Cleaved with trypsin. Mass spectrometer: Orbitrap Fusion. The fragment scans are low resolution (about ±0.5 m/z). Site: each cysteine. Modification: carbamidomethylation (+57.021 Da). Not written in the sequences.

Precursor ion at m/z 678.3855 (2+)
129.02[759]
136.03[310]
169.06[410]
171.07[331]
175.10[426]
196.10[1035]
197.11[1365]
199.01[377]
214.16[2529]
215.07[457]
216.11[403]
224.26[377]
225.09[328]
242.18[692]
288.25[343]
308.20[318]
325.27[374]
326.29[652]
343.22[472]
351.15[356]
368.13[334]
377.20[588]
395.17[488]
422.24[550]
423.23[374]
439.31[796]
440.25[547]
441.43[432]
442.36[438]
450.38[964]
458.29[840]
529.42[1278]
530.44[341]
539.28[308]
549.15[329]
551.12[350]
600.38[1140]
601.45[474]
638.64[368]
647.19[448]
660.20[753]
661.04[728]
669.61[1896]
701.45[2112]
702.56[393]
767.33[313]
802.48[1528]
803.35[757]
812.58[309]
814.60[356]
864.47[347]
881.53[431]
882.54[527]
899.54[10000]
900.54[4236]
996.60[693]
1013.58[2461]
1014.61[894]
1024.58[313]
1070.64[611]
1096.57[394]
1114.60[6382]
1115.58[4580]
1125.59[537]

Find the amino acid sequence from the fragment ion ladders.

The uncharged mass of the precursor at m/z 678.3855 (2+) is 1354.756 Da.

y series, read from the C-terminus, beginning at water plus a proton (19.018):
y1 175.10: +156.08 = R
y2 288.25: +113.15 = L/I
y4 458.29: +170.04 = a gap (could be A + V, or G + L/I, in either order)
y5 529.42: +71.13 = A
y6 600.38: +70.96 = A
y7 701.45: +101.07 = T
y8 802.48: +101.03 = T
y9 899.54: +97.06 = P
y10 1013.58: +114.04 = N
y11 1114.60: +101.02 = T
The whole peptide (MH+) lies 241.16 above the last y ion, matching a gap (could be K/Q + L/I, in either order)

Reading the b ions from the N-terminus, with a proton (1.007) as the start:
b2 242.18: +241.17 = a gap (could be K/Q + L/I, in either order)
b3 343.22: +101.04 = T

So far the sequence reads <241.17>TNPTTAA<170.04>LR, with masses in place of the unread parts. L stands for leucine or isoleucine, which have the same mass.

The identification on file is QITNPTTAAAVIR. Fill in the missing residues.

Gap 241.17 -> QI (241.143)
Gap 170.04 -> AV (170.106)
The whole peptide comes to 1354.757 Da, against 1354.756 measured.

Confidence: 0.99
Assignments:
y9	899.54
y11	1114.60
y11 iso1	1115.58
y9 iso1	900.54
a2	214.16
y10	1013.58
y7	701.45
precursor-H2O++	669.61
y8	802.48
y5	529.42
y6	600.38
y9++	450.38
y10 iso1	1014.61
y4	458.29
b4-H2O	439.31
y8 iso1	803.35
y10-NH3	996.60
b2	242.18
b3-NH3	326.29
y9-NH3	882.54
y6 iso1	601.45
b3	343.22
y1	175.10
y11-H2O	1096.57
y7 iso1	702.56
b2-H2O	224.26
b3-H2O	325.27
y2	288.25
y5 iso1	530.44